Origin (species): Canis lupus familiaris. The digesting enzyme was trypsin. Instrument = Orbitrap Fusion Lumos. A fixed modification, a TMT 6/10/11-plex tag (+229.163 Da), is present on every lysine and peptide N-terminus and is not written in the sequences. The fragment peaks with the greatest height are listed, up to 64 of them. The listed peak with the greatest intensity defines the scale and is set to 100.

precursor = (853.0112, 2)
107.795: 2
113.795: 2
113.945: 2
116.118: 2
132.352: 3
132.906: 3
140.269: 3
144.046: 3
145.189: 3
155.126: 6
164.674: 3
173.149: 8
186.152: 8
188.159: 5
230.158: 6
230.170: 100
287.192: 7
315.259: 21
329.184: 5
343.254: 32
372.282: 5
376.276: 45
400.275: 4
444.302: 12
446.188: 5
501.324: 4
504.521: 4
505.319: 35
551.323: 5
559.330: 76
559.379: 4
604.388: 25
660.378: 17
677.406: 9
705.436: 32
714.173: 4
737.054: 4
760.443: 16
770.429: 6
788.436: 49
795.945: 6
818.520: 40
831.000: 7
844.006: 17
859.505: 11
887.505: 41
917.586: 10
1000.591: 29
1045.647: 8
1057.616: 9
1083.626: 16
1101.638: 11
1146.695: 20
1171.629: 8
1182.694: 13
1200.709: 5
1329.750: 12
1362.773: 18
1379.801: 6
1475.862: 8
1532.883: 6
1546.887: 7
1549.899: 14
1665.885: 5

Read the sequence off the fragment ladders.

The neutral mass is 1704.008 Da for the 2+ precursor at m/z 853.0112.

The y ladder begins at 19.018 (water plus a proton) and is read from the C-terminus:
y1 376.276: +357.258 = K(+229.16)
y2 505.319: +129.043 = E
y3 604.388: +99.069 = V
y4 705.436: +101.048 = T
y5 818.520: +113.084 = L/I
y6 917.586: +99.066 = V
y7 1045.647: +128.061 = Q
y8 1146.695: +101.048 = T
y10 1362.773: +216.078 = a gap that fits C + L/I, or D + T, or E + S (order open)
Beyond the last y ion, up to the whole peptide (MH+): 342.24 = L/I with the terminal +229.16

Reading the b ions from the N-terminus, with a proton (1.007) as the start:
b1 343.254: +342.247 = L/I with the terminal +229.16
b2 444.302: +101.048 = T
b3 559.330: +115.028 = D
b4 660.378: +101.048 = T
b5 788.436: +128.058 = Q
b6 887.505: +99.069 = V
b7 1000.591: +113.086 = L/I
b8 1101.638: +101.047 = T
b9 1200.709: +99.071 = V
b10 1329.750: +129.041 = E
Step from the final b ion to the whole peptide (MH+ - H2O): 357.25 = K(+229.16)

The assignment is LTDTQVLTVEK, and calculation gives its mass as 1704.007 Da. These steps cannot tell L from I.

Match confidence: almost certain
Fragment matches: 376.276 y1, 505.319 y2, 604.388 y3, 705.436 y4, 818.520 y5, 917.586 y6, 1045.647 y7, 1146.695 y8, 1362.773 y10, 343.254 b1, 444.302 b2, 559.330 b3, 660.378 b4, 788.436 b5, 887.505 b6, 1000.591 b7, 1101.638 b8, 1200.709 b9, 1329.750 b10, 770.429 b5-18, 1083.626 b8-18, 1182.694 b9-18, 315.259 a1, 760.443 a5, 859.505 a6, 844.006 p-18^2, 329.184 internal TQV, 446.188 internal TDTQ, 230.170 cleaved tag